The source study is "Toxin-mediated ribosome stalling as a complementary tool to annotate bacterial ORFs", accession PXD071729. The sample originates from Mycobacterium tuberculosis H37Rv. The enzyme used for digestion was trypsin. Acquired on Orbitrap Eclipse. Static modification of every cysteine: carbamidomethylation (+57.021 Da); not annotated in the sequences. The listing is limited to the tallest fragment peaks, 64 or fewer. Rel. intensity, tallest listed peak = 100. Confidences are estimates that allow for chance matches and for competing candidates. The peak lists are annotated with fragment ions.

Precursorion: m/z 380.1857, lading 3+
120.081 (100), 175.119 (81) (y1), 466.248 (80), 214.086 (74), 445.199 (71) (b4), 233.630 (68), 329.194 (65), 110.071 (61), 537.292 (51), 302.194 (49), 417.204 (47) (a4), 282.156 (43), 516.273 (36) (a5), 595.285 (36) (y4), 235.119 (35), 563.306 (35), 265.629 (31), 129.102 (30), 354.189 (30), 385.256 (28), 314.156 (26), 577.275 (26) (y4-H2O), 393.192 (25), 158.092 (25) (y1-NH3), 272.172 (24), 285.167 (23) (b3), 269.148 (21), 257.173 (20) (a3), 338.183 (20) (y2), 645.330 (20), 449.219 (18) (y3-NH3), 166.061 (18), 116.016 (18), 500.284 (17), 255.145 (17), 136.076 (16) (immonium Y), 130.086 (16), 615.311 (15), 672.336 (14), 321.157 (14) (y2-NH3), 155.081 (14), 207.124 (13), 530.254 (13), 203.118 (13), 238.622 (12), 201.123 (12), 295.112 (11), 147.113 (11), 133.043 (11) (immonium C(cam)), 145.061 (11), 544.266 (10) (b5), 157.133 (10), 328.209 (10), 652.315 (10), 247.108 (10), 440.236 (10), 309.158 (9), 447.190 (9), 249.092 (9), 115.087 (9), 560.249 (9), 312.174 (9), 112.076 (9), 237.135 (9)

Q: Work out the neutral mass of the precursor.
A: The value is 1137.535 Da, the product of (m/z − 1.00728) and 3.

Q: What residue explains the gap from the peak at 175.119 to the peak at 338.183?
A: A gap of 163.064 fits tyrosine (Y), residue mass 163.063.

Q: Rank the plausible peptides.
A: RGACVEQYR, 99%

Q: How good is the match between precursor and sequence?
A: The calculated m/z comes out at 380.1856, for an error of +0.3 ppm.